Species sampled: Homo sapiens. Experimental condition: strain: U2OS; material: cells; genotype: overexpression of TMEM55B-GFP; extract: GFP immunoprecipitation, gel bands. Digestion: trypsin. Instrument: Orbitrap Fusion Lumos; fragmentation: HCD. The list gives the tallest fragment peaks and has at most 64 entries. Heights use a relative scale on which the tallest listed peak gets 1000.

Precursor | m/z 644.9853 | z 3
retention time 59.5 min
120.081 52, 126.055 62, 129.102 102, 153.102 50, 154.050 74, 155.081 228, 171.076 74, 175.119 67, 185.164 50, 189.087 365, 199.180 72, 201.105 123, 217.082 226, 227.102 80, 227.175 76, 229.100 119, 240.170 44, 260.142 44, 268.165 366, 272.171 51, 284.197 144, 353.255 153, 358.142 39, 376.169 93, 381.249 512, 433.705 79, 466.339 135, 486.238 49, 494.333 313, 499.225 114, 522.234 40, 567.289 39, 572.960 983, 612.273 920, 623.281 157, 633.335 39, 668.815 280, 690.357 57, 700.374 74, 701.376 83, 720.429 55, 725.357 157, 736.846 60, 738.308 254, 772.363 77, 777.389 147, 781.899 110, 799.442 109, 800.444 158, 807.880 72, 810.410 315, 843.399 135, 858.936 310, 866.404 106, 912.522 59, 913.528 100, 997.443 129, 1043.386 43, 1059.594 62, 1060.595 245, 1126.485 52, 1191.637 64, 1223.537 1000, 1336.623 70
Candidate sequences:
1. SEPGLLIPEMKDTSMER, probability 0.99
PTMs: none
Elemental formula: C81H137N21O29S2
Monoisotopic mass: 1931.9332 Da
Precursor error: +0.4 ppm
Explained intensity: 73%
Bonds covered: 13 of 16
Protein: Pleckstrin homology domain-containing family M member 2 (PLEKHM2, Q8IWE5)
Residues: 389-405
Residues the ladder does not order: S1-E2, S14-E16
What each peak is: 155.081 -> PG internal | 175.119 -> y1+ | 189.087 -> a2+ | 199.180 -> LL-CO internal | 217.082 -> b2+ | 227.102 -> EP internal | 227.175 -> LL internal | 260.142 -> MK internal | 268.165 -> PGL internal | 284.197 -> GLL internal | 358.142 -> PEM internal | 381.249 -> PGLL internal | 433.705 -> y7++ | 486.238 -> PEMK internal | 494.333 -> PGLLI internal | 499.225 -> y8++ | 522.234 -> y4+ | 572.960 -> y15+++ | 612.273 -> y10++ | 623.281 -> y5+ | 668.815 -> y11++ | 725.357 -> y12++ | 738.308 -> y6+ | 781.899 -> y13++ | 810.410 -> y14++ | 858.936 -> y15++ | 866.404 -> y7+ | 997.443 -> y8+ | 1126.485 -> y9+ | 1223.537 -> y10+ | 1336.623 -> y11+